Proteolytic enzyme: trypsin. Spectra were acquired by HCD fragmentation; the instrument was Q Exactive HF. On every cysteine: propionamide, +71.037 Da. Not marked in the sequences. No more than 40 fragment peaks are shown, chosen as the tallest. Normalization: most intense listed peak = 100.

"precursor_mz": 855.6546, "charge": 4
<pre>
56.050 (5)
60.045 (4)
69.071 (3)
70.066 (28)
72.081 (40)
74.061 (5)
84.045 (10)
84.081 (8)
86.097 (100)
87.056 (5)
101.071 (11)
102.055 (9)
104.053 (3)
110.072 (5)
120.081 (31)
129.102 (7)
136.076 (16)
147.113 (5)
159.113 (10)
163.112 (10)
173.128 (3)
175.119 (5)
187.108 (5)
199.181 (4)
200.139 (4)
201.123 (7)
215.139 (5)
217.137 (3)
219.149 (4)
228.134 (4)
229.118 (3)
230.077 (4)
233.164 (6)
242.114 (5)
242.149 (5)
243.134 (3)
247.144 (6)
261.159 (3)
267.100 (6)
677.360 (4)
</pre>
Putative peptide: no confident match